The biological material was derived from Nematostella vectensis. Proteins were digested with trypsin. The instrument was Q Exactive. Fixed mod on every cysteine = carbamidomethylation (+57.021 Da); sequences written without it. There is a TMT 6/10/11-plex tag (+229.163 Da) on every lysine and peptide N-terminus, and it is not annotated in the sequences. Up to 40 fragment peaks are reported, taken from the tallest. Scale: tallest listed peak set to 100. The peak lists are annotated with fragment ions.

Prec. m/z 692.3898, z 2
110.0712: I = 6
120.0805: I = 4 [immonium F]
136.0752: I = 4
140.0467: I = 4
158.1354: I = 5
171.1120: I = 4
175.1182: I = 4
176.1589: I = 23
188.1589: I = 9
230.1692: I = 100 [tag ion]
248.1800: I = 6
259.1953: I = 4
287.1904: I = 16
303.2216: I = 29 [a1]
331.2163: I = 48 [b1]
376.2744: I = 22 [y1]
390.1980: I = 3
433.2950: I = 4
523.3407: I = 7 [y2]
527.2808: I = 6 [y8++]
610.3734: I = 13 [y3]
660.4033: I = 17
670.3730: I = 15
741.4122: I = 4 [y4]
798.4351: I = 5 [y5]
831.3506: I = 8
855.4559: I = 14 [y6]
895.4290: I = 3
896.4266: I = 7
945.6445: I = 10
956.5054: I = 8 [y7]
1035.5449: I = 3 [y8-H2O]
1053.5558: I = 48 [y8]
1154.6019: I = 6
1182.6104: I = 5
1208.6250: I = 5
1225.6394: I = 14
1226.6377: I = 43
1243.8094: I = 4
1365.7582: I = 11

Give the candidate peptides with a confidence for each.
TPTGGMSFK 99%

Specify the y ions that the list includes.
y1, y2, y3, y4, y5, y6, y7 and y8.

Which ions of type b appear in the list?
b1.

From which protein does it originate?
Centrosomin N-terminal motif 1 domain-containing protein (NEMVEDRAFT_v1g247425, A7SU50), residues 112 to 120.